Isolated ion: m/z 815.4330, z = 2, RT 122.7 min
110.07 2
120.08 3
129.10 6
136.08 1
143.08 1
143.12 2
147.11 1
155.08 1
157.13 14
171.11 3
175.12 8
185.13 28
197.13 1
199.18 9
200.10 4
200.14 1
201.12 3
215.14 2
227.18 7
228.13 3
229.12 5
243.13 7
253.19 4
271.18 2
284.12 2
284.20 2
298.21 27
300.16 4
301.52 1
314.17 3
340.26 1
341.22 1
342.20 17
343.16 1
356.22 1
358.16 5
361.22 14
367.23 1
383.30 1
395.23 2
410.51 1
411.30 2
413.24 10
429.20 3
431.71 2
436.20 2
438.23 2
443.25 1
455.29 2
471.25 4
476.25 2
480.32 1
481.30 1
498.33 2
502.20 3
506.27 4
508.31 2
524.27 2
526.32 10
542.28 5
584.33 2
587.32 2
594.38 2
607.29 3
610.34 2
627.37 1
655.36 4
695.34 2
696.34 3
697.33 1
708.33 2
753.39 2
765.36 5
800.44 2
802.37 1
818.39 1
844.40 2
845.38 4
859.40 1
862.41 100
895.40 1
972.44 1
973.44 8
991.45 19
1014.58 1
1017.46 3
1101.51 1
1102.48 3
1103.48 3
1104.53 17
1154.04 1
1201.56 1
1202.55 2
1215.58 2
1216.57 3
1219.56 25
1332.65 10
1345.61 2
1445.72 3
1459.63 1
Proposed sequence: AILLDLEPGTMDSVR - 99%
Molecular formula: C70H120N18O24S; Precursor error: +4.3 ppm; Share of listed intensity explained: 74%; Protein: Tubulin beta chain (DPMN_082856, A0A9D3Y8V0)
Peak annotations: {"int PG": 155.08, "a2": 157.13, "y1": 175.12, "b2": 185.13, "int IL-28": 199.18, "int LD-28": 201.12, "int LE-28": 215.14, "int IL": 227.18, "int LD": 229.12, "int LE": 243.13, "int EPG": 284.12, "b3": 298.21, "int ILL": 340.26, "int LLD": 342.20, "int DLE": 358.16, "y3": 361.22, "a4": 383.30, "b4": 411.30, "y8^2": 431.71, "int ILLD": 455.29, "int LDLE": 471.25, "y4": 476.25, "a5": 498.33, "int PGTMD": 502.20, "b5": 526.32, "y5": 607.29, "y6": 708.33, "y7": 765.36, "y8-18": 844.40, "y8-17": 845.38, "y8": 862.41, "y9-18": 973.44, "y9": 991.45, "y10": 1104.53, "y11-18": 1201.56, "y11-18 iso1": 1202.55, "y11": 1219.56, "y12": 1332.65, "y13": 1445.72}

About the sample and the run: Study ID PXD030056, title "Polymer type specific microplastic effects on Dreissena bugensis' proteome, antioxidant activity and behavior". Source organism: Dreissena rostriformis bugensis. Sample conditions: material: digestive gland. The proteins had been digested by trypsin. Acquisition instrument: Q Exactive HF-X.